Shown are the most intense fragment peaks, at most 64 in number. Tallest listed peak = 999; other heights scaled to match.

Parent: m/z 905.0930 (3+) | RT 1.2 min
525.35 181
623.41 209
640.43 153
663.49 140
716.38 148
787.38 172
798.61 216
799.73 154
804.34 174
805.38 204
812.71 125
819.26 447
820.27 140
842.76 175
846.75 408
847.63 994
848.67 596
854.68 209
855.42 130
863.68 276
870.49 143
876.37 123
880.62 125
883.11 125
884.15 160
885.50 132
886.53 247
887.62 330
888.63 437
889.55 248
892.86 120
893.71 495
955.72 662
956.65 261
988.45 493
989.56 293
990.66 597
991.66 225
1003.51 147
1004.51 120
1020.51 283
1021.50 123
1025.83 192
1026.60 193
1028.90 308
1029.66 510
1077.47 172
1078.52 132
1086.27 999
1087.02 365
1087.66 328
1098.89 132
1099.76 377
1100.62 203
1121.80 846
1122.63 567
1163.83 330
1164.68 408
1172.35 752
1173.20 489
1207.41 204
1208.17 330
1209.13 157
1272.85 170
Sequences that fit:
1. GIEATANFDTGPLTHTVSYDYVDAR (prob. 0.99)
Elemental formula: C119H177N31O42
Calculated mass: 2712.2667 Da
Error: -3.5 ppm
Share of listed intensity explained: 43%
Backbone bonds with an ion: 11 of 24
Precursor neutral mass: 2712.257 Da
Order taken from the database: G1-A4, D9-T10, P12-T14, H15-T16, S18-D20, Y21-R25
Identified fragments: [(623.41, "y5+"), (988.45, "y8+"), (1087.66, "y9+"), (663.49, "y11++"), (819.26, "y14++"), (847.63, "y15++"), (955.72, "y17++"), (1028.90, "y18++"), (1086.27, "y19++"), (1121.80, "y20++"), (1172.35, "y21++"), (804.34, "b8+"), (1020.51, "b10+"), (1077.47, "b11+"), (863.68, "b17++"), (525.35, "b6-H2O+"), (787.38, "b8-NH3+"), (1003.51, "b10-NH3+"), (854.68, "b17-H2O++"), (989.56, "y8+ 13C"), (1021.50, "b10+ 13C"), (1078.52, "b11+ 13C")]

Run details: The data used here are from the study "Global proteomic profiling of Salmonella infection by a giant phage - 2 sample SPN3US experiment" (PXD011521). The digesting enzyme was trypsin. Acquisition instrument: LTQ Orbitrap Velos. MS2 resolution: low (0.5 m/z tolerance).